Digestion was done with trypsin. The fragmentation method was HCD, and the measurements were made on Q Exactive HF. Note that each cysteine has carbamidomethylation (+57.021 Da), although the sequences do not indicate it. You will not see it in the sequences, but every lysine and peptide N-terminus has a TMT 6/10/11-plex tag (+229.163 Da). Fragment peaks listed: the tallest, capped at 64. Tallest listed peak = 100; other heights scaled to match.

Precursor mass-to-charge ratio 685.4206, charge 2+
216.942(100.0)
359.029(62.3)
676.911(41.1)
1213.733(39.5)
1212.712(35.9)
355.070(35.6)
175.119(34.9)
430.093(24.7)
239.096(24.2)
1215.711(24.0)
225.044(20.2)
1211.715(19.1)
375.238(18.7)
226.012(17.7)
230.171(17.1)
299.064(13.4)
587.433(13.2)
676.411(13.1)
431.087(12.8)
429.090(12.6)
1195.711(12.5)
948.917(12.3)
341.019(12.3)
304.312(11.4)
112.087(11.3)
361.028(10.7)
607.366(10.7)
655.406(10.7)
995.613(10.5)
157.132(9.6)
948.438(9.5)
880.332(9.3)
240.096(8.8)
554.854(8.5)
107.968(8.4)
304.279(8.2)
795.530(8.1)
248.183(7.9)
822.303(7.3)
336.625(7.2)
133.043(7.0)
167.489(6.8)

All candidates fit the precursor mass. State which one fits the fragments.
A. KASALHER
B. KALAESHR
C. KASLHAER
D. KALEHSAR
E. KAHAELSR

E
b and y ions with a match: 3 for A, 3 for B, 3 for C, 3 for D and 7 for E.

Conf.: very likely
Identified fragments: 175.119 y1; 375.238 y3; 587.433 b1; 795.530 b3; 995.613 b5; 554.854 b6++; 1195.711 b7; 676.411 parent-H2O++; 676.911 parent-NH3++; 112.087 immonium R-NH3; 230.171 whole tag